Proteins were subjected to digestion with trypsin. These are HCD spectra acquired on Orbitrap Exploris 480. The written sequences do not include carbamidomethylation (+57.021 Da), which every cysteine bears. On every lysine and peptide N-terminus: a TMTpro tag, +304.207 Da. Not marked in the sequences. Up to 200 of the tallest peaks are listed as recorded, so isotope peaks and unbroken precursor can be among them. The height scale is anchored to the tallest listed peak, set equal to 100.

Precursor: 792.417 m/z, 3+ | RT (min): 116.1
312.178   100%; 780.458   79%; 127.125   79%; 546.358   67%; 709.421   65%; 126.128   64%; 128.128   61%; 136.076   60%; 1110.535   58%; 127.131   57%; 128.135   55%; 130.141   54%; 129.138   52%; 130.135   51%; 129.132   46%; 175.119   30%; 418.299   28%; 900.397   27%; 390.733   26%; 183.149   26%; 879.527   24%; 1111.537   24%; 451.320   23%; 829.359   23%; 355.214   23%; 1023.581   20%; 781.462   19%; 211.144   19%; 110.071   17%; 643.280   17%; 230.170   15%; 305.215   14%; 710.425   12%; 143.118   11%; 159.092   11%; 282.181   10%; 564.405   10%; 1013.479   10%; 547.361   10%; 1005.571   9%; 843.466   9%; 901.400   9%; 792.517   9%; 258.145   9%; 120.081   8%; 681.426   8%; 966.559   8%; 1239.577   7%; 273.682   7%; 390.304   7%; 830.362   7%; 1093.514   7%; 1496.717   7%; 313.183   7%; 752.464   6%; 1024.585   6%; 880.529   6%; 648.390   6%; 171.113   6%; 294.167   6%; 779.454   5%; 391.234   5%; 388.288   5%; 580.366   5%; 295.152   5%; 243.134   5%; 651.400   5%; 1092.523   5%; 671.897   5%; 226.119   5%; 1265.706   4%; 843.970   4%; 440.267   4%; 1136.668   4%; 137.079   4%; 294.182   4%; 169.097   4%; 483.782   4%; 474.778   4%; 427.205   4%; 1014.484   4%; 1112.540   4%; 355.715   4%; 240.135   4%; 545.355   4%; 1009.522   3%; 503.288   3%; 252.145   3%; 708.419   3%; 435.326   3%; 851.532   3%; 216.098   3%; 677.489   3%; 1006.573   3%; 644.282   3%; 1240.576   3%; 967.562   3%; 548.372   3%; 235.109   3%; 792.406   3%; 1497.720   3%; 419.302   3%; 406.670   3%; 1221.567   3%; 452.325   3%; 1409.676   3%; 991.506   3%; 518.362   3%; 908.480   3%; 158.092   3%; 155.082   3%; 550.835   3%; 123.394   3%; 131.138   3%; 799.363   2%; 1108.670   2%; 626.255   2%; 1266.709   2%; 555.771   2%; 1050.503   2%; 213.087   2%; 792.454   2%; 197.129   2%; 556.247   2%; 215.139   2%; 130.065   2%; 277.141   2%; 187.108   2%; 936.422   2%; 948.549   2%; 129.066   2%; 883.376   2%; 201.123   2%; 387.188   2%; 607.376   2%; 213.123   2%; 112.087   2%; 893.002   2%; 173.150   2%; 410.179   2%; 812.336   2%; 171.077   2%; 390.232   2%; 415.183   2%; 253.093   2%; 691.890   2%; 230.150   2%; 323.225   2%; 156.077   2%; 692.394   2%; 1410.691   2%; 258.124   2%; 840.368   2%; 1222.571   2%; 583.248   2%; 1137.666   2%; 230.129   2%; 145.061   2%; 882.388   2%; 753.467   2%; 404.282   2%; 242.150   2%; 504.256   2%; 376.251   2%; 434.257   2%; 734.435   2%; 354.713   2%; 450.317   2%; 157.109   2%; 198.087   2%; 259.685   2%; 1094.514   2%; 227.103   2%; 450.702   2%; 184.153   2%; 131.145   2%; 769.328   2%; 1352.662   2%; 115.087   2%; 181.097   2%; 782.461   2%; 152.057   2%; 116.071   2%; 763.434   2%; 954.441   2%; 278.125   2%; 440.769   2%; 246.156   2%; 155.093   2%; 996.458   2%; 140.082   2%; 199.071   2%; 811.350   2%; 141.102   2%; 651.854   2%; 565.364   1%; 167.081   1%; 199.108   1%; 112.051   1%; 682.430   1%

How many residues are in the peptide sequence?
It contains 18 residues.

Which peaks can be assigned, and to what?
y2 at 312.178, b4 at 780.458, reporter ion at 127.125, b2 at 546.358, b3 at 709.421, reporter ion at 126.128, reporter ion at 128.128, Y immonium at 136.076, y9 at 1110.535, reporter ion at 127.131, reporter ion at 128.135, reporter ion at 130.141, reporter ion at 129.138, reporter ion at 130.135, reporter ion at 129.132, y1 at 175.119, b1 at 418.299, y7 at 900.397, internal PL-CO at 183.149, b5 at 879.527, y9 13C at 1111.537, y6 at 829.359, b7 at 1023.581, b4 13C at 781.462, internal PL at 211.144, H immonium at 110.071, y5 at 643.280, tag ion at 305.215, b3 13C at 710.425, internal AV-CO at 143.118, W immonium at 159.092, internal PLA at 282.181, y8 at 1013.479, b2 13C at 547.361, b7-H2O at 1005.571, y7 13C at 901.400, internal AVS at 258.145, a3 at 681.426, b6 at 966.559, y10 at 1239.577, a1 at 390.304, y6 13C at 830.362, y9-NH3 at 1093.514, y13 at 1496.717, y2 13C at 313.183, a4 at 752.464, b7 13C at 1024.585, b5 13C at 880.529, internal AV at 171.113, y2-H2O at 294.167, y2-NH3 at 295.152, internal LE at 243.134, y9-H2O at 1092.523, b9 at 1265.706, b8 at 1136.668, Y immonium 13C at 137.079, internal VS-H2O at 169.097, y3 at 427.205, y8 13C at 1014.484, y9 13C2 at 1112.540, internal AVS-H2O at 240.135, a5 at 851.532, b7-H2O 13C at 1006.573, y5 13C at 644.282, y10 13C at 1240.576, b6 13C at 967.562, internal YA at 235.109, y13 13C at 1497.720, b1 13C at 419.302, y6-NH3^2 at 406.670, y10-H2O at 1221.567, y12 at 1409.676, a2 at 518.362, y1-NH3 at 158.092, reporter ion at 131.138, a8 at 1108.670, y5-NH3 at 626.255, b9 13C at 1266.709, y9^2 at 555.771, y4 at 556.247, internal LE-CO at 215.139, internal VS at 187.108, b6-H2O at 948.549, y7-NH3 at 883.376, internal SGLE at 387.188, R-NH3 immonium at 112.087, y3-NH3 at 410.179, y6-NH3 at 812.336, y6^2 at 415.183, internal DH at 253.093, y12 13C at 1410.691, internal AW at 258.124, y10-H2O 13C at 1222.571, b8 13C at 1137.666, internal AW-CO at 230.129, internal SG at 145.061, y7-H2O at 882.388, a4 13C at 753.467, y1-H2O at 157.109, y9-NH3 13C at 1094.514, internal EP at 227.103, y7^2 at 450.702, internal PL-CO 13C at 184.153, reporter ion at 131.145, y11 at 1352.662, b4 13C2 at 782.461, b4-NH3 at 763.434, y8-NH3 at 996.458, y6-H2O at 811.350, internal EP-CO at 199.108, a3 13C at 682.430

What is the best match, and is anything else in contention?
LQYAVSGLEPLAWSEDHR (99%)

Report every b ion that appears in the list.
b1, b2, b3, b4, b5, b6, b7, b8 and b9.